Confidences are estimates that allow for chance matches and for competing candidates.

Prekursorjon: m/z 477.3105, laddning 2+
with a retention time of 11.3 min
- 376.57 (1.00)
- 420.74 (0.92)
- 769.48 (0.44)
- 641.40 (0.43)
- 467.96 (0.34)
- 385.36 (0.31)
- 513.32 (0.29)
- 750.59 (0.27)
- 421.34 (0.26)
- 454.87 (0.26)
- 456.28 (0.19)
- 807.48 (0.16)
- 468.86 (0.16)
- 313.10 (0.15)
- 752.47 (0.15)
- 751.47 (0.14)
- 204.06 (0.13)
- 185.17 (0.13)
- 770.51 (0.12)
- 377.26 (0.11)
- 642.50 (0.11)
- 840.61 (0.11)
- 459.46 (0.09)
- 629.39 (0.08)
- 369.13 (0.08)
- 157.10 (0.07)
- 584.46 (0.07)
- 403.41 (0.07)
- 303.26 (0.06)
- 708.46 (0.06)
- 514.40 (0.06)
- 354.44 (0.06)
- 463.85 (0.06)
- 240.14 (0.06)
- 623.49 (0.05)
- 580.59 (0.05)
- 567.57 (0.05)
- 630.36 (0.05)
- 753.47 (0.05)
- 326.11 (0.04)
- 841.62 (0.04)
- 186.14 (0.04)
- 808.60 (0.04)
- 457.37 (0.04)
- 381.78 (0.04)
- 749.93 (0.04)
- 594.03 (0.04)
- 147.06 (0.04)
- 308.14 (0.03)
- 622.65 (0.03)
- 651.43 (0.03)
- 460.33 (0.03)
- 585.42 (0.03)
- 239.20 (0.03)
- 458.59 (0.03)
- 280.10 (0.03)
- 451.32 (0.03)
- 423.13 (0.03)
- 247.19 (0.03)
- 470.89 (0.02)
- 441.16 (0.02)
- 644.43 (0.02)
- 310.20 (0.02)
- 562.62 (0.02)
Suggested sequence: unidentified
Precursor neutral mass: 952.606 Da

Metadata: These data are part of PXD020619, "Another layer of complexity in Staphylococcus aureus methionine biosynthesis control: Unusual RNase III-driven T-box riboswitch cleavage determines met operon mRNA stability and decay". The material is from Staphylococcus aureus subsp. aureus str. Newman. Recorded for this sample: strain: Newman; material: cells; medium: chemically defined medium without methionine; treatment: methionine addition after methionine deprivation; dose: 10 mM methionine; time: 240 min after methionine addition; method: Orbitrap Elite, label-free. The digesting enzyme was trypsin. For these spectra the fragmentation method was CID. Fragments were measured at unit resolution, so match them within 0.5 m/z.